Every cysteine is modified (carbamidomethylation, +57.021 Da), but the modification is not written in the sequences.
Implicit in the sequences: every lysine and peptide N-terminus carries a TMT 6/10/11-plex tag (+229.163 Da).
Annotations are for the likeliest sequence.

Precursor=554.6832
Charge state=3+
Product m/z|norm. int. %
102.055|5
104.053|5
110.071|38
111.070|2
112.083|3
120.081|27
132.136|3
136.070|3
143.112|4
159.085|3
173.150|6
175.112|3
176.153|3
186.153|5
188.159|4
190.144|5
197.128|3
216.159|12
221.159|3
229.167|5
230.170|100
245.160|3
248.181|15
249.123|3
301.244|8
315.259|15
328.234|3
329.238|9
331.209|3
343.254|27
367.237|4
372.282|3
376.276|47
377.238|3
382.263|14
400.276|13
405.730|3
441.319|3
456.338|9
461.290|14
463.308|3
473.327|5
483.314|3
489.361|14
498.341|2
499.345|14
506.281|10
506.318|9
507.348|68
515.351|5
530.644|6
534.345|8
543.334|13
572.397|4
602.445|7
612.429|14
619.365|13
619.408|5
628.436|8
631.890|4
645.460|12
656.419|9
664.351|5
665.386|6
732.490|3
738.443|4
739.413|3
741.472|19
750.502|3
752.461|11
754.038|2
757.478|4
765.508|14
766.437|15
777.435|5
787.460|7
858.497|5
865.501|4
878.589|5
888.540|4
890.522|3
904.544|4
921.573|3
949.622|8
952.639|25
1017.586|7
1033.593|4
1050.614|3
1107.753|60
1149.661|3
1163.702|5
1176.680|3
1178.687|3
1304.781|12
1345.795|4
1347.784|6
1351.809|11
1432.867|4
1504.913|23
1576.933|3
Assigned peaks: imm E 102.055; imm F 120.081; whole tag 230.170; a1 301.244; b1 329.238; a2 372.282; y1 376.276; b2-H2O 382.263; b2 400.276; y5++ 461.290; b3 499.345; y2-NH3 515.351; b4 612.429; y3-NH3 628.436; y8++ 631.890; y3 645.460; b5 741.472; y4-NH3 757.478; b6 888.540; y5-NH3 904.544; y5 921.573; b7 1017.586; y6-NH3 1033.593; y6 1050.614; y7 1163.702
Top hit: VAVLEFELRK
How sure: 0.99
Next best: none
Modifications: only the fixed ones; Chemical formula: C72[13C]8H134N16[15N]2O19; Monoisotopic mass: 1661.0282 Da; Precursor error: -0.2 ppm; Explained intensity: 35%; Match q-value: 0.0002; Precursor neutral mass: 1661.028 Da; Order not shown by the fragments: L8-R9

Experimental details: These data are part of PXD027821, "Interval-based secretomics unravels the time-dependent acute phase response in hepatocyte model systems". The material is from Homo sapiens. Conditions of this sample: material: secretome (cell culture supernatant). Proteolysis: trypsin. The data come from Q Exactive.